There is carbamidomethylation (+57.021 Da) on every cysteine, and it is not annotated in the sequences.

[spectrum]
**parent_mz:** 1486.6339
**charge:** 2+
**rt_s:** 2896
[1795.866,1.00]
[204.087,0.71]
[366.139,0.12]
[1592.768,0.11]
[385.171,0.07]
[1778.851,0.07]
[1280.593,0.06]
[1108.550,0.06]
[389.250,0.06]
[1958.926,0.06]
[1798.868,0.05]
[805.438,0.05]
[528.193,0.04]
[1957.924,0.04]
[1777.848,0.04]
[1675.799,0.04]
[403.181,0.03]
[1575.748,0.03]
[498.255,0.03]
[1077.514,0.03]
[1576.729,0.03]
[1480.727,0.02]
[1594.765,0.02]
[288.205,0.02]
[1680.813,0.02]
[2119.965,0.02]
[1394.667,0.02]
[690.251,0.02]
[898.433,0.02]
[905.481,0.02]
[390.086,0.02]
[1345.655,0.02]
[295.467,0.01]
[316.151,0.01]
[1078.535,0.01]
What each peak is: {"288.205": "y2 +IR", "389.250": "y3 +T", "905.481": "y8", "1077.514": "y10 +GD", "316.151": "b3 +DTV", "403.181": "b4 +S", "385.171": "b4-H2O", "498.255": "b5-H2O", "204.087": "ox HexNAc", "366.139": "ox HexHexNAc", "528.193": "ox Hex2HexNAc", "898.433": "Y1²⁺", "1592.768": "Y0", "1795.866": "Y1", "1078.535": "y10 iso1"}
Top candidate: DTVSIGDSTDN[Glycan:HexNAc2Hex6]VTIR as its M+1 isotope
P(correct): 90%
Close rivals: none found
Modified residues: an N-glycan of composition HexNAc2Hex6 on N11; Monoisotopic mass: 2970.2446 Da; Intensity explained: 77%

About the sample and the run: The sample was obtained from Coriolopsis gallica. Sample details: strain: CLBE55 (BRFM 3473); material: culture supernatant (secretome); medium: M7 medium with 300 µM CuSO4. The digesting enzyme was trypsin. Note that the instrument was Q Exactive HF.